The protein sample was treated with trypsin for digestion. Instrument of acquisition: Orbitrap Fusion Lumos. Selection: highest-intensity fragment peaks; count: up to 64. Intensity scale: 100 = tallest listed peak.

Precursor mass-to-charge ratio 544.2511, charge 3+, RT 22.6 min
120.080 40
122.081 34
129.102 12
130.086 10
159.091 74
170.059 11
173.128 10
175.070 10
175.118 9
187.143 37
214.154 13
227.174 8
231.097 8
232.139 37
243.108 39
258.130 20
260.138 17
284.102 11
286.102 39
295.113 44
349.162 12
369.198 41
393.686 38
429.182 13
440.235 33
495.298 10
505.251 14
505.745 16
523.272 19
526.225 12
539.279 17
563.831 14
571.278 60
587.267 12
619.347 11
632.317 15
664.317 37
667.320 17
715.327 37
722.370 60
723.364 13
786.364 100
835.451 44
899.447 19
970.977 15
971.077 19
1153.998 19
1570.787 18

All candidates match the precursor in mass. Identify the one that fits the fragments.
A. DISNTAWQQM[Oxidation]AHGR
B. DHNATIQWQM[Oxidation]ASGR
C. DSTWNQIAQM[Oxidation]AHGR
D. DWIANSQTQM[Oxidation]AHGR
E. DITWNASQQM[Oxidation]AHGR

Chosen: C (DSTWNQIAQM[Oxidation]AHGR). Per candidate, the matched b and y ions number 6 for A, 2 for B, 11 for C, 6 for D and 6 for E.

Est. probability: 99%
What each peak is:
175.118: y1
232.139: y2
369.198: y3
440.235: y4
587.267: y5
715.327: y6
786.364: y7
393.686: y7 2+
899.447: y8
571.278: y10 2+
664.317: y11 2+
523.272: y5-CH4SO
722.370: y7-CH4SO
835.451: y8-CH4SO
505.745: y9-NH3 2+
539.279: y10-CH4SO 2+
632.317: y11-CH4SO 2+
286.102: b3-H2O
175.070: a2
243.108: internal-NQ
159.091: imm W